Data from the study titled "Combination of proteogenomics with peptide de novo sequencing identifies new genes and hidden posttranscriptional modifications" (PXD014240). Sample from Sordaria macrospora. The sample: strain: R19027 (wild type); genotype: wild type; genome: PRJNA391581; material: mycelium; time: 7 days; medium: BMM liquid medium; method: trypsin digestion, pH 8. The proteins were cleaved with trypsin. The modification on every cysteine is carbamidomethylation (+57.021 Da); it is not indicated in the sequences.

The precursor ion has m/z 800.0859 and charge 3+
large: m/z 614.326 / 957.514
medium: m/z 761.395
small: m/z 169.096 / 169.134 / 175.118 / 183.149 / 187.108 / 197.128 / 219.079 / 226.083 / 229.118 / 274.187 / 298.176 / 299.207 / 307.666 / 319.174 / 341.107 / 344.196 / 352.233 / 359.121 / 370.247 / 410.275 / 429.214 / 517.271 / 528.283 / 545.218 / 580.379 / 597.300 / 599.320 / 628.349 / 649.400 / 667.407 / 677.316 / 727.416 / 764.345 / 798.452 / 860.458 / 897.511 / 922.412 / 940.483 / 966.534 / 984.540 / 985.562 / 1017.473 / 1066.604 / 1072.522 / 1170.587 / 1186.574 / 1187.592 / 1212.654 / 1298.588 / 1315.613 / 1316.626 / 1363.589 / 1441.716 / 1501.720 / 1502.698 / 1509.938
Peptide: GLKAPISMVSVENDPVFPNEVR (prob. 99%)
Mods: none
Chemical formula: C106H172N28O33S
Theoretical neutral mass: 2397.2362 Da
Bond coverage: 17 of 21
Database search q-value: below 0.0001
Protein: Dienelactone hydrolase domain-containing protein (SMACR_06577, A0A8S8ZXI1)
Protein positions: 312-333
Precursor neutral mass: 2397.236 Da
Residues whose order the peaks leave open: G1-K3, P5-I6, N19-E20
Assignments: y1 (175.118); y2 (274.187); y4 (517.271); y5 (614.326); y5^2 (307.666); y6 (761.395); y7 (860.458); y8 (957.514); y9 (1072.522); y10 (1186.574); y11 (1315.613); y13 (1501.720); b3 (299.207); b4 (370.247); b6 (580.379); b7 (667.407); b8 (798.452); b9 (897.511); b10 (984.540); b12 (1212.654); b14 (1441.716); y5-NH3 (597.300); y8-NH3 (940.483); y11-NH3 (1298.588); b4-H2O (352.233); b7-H2O (649.400); b10-H2O (966.534); b11-NH3 (1066.604); internal AP (169.096); internal PV-CO (169.134); internal VS (187.108); internal PV (197.128); internal SM (219.079); internal VE (229.118); internal PIS (298.176); internal END-H2O (341.107); internal PVF (344.196); internal END (359.121); internal LKAP (410.275); internal PISM (429.214); internal PISMV (528.283)